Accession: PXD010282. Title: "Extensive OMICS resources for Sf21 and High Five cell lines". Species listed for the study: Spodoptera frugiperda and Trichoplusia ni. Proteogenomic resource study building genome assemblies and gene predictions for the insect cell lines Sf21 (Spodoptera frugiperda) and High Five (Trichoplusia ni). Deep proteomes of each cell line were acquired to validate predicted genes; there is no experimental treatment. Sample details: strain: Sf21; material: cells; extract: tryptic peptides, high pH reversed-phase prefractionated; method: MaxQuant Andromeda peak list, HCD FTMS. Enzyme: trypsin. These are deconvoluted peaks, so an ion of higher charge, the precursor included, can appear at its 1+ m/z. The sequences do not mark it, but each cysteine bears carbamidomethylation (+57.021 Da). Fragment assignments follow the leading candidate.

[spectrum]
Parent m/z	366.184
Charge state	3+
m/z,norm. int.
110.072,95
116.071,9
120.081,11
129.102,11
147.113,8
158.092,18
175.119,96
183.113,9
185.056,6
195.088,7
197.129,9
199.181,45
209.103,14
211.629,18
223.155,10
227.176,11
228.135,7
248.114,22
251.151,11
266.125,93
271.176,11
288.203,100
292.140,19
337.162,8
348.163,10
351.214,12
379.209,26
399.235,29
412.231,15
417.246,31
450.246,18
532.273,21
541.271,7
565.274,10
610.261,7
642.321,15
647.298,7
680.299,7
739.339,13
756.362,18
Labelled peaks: 175.119 (y1 +R); 288.203 (y2 +I); 417.246 (y3 +E); 532.273 (y4 +D); 647.298 (y5 +D); 266.125 (b3 +GAH); 379.209 (b4 +I); 450.246 (b5 +A); 565.274 (b6 +D); 680.299 (b7 +D); 158.092 (y1-NH3); 271.176 (y2-NH3); 399.235 (y3-H2O); 248.114 (b3-H2O); 351.214 (a4); 209.103 (int AH); 223.155 (int HI-CO); 251.151 (int HI); 110.072 (immonium H)
First choice: GAHIADDEIR
Est. probability: 99%
Modifications: none | Calculated monoisotopic mass: 1095.5309 Da | Explained intensity: 71% | Bonds covered: 7 of 9